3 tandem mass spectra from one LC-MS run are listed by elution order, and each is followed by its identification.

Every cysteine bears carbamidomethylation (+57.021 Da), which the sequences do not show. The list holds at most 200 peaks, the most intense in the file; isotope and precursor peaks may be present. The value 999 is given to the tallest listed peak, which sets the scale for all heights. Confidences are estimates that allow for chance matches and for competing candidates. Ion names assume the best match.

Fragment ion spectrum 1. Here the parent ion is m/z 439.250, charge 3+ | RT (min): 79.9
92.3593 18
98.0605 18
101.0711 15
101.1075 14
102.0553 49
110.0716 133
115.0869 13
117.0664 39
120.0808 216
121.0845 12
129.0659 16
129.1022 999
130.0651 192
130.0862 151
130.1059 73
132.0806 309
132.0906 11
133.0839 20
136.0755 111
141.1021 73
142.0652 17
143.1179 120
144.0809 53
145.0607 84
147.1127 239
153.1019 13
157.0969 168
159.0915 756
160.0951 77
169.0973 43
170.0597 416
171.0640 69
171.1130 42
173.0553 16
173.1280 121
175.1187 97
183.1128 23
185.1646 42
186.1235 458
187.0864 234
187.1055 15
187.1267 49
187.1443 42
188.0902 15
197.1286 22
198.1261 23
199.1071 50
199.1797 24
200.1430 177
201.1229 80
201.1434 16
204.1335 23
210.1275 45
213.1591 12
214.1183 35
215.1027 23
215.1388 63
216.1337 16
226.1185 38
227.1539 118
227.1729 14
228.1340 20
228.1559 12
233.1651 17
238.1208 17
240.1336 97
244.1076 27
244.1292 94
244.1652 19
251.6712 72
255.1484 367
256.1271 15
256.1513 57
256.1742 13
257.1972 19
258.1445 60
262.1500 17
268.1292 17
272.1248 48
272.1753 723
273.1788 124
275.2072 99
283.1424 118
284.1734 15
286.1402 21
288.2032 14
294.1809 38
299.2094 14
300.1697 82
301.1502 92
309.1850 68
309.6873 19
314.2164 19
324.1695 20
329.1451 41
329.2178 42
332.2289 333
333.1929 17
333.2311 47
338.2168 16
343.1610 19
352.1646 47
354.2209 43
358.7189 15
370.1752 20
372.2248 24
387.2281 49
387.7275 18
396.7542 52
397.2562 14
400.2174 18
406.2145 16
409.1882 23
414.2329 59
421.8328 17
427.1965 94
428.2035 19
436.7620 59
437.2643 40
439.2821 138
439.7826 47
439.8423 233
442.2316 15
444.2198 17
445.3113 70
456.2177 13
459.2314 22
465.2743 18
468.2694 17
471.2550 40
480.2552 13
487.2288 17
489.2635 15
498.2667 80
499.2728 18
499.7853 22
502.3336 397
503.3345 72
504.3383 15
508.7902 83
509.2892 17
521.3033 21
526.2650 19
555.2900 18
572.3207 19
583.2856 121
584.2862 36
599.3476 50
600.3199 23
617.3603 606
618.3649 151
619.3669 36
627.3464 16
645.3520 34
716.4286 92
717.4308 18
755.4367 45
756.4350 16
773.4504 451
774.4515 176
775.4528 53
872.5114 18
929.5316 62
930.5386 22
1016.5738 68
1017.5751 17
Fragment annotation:
147.1127  y1 +K
275.2072  y2 +K
332.2289  y3 +G
445.3113  y4 +I
502.3336  y5 +G
251.6712  y5++
617.3603  y6 +D
309.1850  y6++
716.4286  y7 +V
358.7189  y7++
773.4504  y8 +G
387.2281  y8++
872.5114  y9 +V
436.7620  y9++
929.5316  y10 +G
465.2743  y10++
1016.5738  y11 +S
508.7902  y11++
300.1697  b2 +WI
444.2198  b4 +SG
129.1022  y1-H2O
130.0862  y1-NH3
257.1972  y2-H2O
314.2164  y3-H2O
599.3476  y6-H2O
755.4367  y8-H2O
499.7853  y11-H2O++
272.1753  a2
117.0664  int(SG-CO)
143.1179  int(GI-CO)
145.0607  int(SG)
157.0969  int(GV)
171.1130  int(GI)
173.0553  int(DG)
173.1280  int(IS-CO)
183.1128  int(IS-H2O)
186.1235  int(GK)
187.1055  int(VD-CO)
201.1229  int(IS)
214.1183  int(GVG)
215.1027  int(VD)
226.1185  int(SGV-H2O)
228.1340  int(GIG)
240.1336  int(ISG-H2O)
244.1292  int(SGV)
258.1445  int(ISG)
272.1248  int(GVD)
286.1402  int(DGI)
299.2094  int(IGK)
301.1502  int(SGVG)
329.1451  int(GVDG)
343.1610  int(DGIG)
101.1075  K immonium
159.0915  W immonium
130.1059  y1-H2O M+1
160.0951  W immonium M+1
187.1267  int(GK) M+1
273.1788  a2 M+1
309.6873  y6++ M+1
333.2311  y3 M+1
387.7275  y8++ M+1
437.2643  y9++ M+1
503.3345  y5 M+1
504.3383  y5 M+2
509.2892  y11++ M+1
618.3649  y6 M+1
619.3669  y6 M+2
717.4308  y7 M+1
756.4350  y8-H2O M+1
774.4515  y8 M+1
775.4528  y8 M+2
930.5386  y10 M+1
1017.5751  y11 M+1
What it could be: {"WISGVGVDGIGKK": "secure, 99%"}
Precursor neutral mass: 1314.728 Da | Order not fixed by the main ion series: W1-I2

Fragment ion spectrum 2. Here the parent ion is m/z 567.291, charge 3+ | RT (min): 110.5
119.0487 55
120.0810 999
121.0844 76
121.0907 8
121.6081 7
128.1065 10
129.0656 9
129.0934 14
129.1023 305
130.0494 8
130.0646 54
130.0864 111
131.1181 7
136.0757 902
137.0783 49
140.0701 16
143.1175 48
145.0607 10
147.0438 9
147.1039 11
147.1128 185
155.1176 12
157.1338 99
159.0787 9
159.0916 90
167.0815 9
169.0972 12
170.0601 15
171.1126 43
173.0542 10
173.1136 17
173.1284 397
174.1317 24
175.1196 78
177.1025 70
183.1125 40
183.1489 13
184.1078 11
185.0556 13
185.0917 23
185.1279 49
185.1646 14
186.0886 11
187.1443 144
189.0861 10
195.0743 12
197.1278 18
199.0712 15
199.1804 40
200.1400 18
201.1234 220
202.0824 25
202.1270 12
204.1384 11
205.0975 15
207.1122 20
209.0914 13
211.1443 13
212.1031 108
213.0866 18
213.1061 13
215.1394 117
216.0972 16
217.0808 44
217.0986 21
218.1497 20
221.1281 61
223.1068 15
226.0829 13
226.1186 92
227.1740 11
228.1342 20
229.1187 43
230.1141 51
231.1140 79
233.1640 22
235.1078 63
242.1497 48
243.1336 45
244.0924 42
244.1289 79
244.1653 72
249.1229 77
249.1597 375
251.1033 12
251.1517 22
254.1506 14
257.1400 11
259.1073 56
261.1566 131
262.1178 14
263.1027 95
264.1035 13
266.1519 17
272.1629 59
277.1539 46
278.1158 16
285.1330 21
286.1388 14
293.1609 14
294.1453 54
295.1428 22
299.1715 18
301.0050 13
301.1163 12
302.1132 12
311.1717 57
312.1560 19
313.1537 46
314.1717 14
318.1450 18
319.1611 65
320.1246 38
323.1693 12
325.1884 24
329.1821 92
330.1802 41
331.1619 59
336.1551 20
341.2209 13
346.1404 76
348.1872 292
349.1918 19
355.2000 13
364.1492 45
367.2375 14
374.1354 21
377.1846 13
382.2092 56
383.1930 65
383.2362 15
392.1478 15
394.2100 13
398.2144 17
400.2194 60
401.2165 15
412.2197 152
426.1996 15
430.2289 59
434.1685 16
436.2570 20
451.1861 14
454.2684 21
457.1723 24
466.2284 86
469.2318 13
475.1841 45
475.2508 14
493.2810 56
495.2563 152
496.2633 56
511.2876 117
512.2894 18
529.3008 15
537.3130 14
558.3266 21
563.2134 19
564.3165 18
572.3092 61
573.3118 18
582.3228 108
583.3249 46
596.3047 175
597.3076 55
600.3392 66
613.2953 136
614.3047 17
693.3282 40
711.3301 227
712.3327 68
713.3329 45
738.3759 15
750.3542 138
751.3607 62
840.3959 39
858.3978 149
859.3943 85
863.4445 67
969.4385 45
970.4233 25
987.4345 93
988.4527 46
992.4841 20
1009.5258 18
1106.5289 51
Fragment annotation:
147.1128  y1 +K
261.1566  y2 +N
348.1872  y3 +S
495.2563  y4 +F
596.3047  y5 +T
711.3301  y6 +D
858.3978  y7 +F
987.4345  y8 +E
201.1234  b2 +SL
329.1821  b3 +Q
430.2289  b4 +T
529.3008  b5 +V
600.3392  b6 +A
129.1023  y1-H2O
130.0864  y1-NH3
244.1289  y2-NH3
330.1802  y3-H2O
331.1619  y3-NH3
840.3959  y7-H2O
969.4385  y8-H2O
970.4233  y8-NH3
183.1125  b2-H2O
311.1717  b3-H2O
312.1560  b3-NH3
412.2197  b4-H2O
511.2876  b5-H2O
582.3228  b6-H2O
173.1284  a2
143.1175  int(VA-CO)
157.1338  int(AI-CO)
171.1126  int(VA)
185.1279  int(AI)
189.0861  int(DT-CO)
199.0712  int(DT-H2O)
202.0824  int(SN)
207.1122  int(FS-CO)
212.1031  int(QT-H2O)
215.1394  int(IE-CO)
217.0808  int(DT)
217.0986  int(FS-H2O)
221.1281  int(TF-CO)
230.1141  int(QT)
231.1140  int(TF-H2O)
235.1078  int(FS)
242.1497  int(LQ)
243.1336  int(IE)
249.1229  int(TF)
254.1506  int(TVA-H2O)
263.1027  int(FD)
272.1629  int(TVA)
314.1717  int(AIE)
318.1450  int(TFS-H2O)
336.1551  int(TFS)
346.1404  int(FDT-H2O)
364.1492  int(FDT)
374.1354  int(EFD-H2O)
392.1478  int(EFD)
400.2194  int(QTVA)
451.1861  int(DTFS)
120.0810  F immonium
121.0844  F immonium M+1
174.1317  a2 M+1
202.1270  b2 M+1
213.1061  int(QT-H2O) M+1
264.1035  int(FD) M+1
349.1918  y3 M+1
496.2633  y4 M+1
512.2894  b5-H2O M+1
583.3249  b6-H2O M+1
597.3076  y5 M+1
712.3327  y6 M+1
713.3329  y6 M+2
859.3943  y7 M+1
What it could be: {"SLQTVAIEFDTFSNK": "secure, 99%"}
Precursor neutral mass: 1698.851 Da | Order not fixed by the main ion series: S1-L2

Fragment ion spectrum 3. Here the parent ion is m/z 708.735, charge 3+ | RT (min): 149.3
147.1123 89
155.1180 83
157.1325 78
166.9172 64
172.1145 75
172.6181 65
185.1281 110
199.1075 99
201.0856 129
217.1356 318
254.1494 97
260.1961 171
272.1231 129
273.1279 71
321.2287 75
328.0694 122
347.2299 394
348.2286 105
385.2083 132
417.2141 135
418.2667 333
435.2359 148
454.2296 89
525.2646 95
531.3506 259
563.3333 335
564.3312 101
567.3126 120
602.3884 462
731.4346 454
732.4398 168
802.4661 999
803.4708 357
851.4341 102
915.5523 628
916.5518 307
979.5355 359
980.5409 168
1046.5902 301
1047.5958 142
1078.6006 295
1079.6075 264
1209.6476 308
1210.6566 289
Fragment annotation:
147.1123  y1 +K
260.1961  y2 +L
347.2299  y3 +S
418.2667  y4 +A
531.3506  y5 +I
602.3884  y6 +A
731.4346  y7 +E
802.4661  y8 +A
915.5523  y9 +I
1046.5902  y10 +M
563.3333  b5
979.5355  b9
1078.6006  b10 +V
1209.6476  b11 +M
321.2287  b3-H2O
157.1325  int(IA-CO)
185.1281  int(IA)
199.1075  int(PT)
201.0856  int(AE)
272.1231  int(AEA)
385.2083  int(IAEA)
417.2141  int(PTFA)
435.2359  int(PLSH)
564.3312  b5 M+1
732.4398  y7 M+1
803.4708  y8 M+1
916.5518  y9 M+1
980.5409  b9 M+1
1047.5958  y10 M+1
1079.6075  b10 M+1
1210.6566  b11 M+1
What it could be: {"KPLSHPTFAVMIAEAIASLK": "secure, 99%"}
Precursor neutral mass: 2123.183 Da | Order not fixed by the main ion series: K1-H5, P6-A9

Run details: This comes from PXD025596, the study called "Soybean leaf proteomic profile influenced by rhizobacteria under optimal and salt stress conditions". The sample was obtained from Glycine max. Leaf protein extracted with a plant total protein kit after methanol/acetone washes, tryptic digestion, shotgun LC-MS/MS on Orbitrap, Mascot search against soybean RefSeq. Proteolytic enzyme: trypsin. Mass spectrometer used: Q Exactive HF.